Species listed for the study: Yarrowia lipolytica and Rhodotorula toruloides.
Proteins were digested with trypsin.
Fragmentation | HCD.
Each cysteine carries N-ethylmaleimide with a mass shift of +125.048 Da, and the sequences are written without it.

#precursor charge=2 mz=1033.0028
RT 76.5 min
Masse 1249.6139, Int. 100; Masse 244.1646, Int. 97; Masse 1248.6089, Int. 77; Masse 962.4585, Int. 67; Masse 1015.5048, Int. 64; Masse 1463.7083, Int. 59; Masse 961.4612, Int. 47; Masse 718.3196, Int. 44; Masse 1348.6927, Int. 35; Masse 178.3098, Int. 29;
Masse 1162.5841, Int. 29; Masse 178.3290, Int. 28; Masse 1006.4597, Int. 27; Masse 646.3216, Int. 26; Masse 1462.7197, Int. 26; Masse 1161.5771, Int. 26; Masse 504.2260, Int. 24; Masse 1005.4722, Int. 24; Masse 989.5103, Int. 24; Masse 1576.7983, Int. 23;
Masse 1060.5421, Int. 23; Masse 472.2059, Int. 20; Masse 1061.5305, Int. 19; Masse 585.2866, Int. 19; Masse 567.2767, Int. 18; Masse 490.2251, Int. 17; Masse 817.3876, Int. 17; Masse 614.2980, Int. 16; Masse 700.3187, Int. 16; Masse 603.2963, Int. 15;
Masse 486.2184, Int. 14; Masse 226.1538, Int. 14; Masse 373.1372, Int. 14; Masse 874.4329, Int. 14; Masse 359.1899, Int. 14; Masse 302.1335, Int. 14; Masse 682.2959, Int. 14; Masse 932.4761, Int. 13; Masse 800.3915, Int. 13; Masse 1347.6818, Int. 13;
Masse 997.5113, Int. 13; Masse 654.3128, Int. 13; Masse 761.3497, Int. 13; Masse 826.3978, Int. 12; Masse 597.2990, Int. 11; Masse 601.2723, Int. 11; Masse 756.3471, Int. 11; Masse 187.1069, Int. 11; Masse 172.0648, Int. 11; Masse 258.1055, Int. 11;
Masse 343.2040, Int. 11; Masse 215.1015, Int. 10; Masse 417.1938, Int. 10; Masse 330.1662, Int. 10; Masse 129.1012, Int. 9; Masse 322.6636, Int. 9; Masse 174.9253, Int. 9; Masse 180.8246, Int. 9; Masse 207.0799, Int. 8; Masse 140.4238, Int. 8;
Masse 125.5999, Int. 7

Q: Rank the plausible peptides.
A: VDSSTLDVSTVSLDGVMDPK
Match confidence: very high

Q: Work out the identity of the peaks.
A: 129.10 [y1-H2O], 187.11 [a2], 215.10 [b2], 226.15 [y2-H2O], 244.16 [y2], 302.13 [b3], 330.17 [int TLD], 359.19 [y3], 417.19 [int STLD], 472.21 [b5-H2O], 490.23 [y4], 585.29 [b6-H2O], 603.30 [b6], 646.32 [y6], 700.32 [b7-H2O], 718.32 [b7], 761.35 [y7], 817.39 [b8], 874.43 [y8], 961.46 [y9], 1005.47 [b10], 1060.54 [y10], 1161.58 [y11], 1162.58 [y11 13C], 1248.61 [y12], 1249.61 [y12 13C], 1347.68 [y13], 1462.72 [y14]

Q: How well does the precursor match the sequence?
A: The deviation from the calculated m/z of 1033.0039 is -1.1 ppm.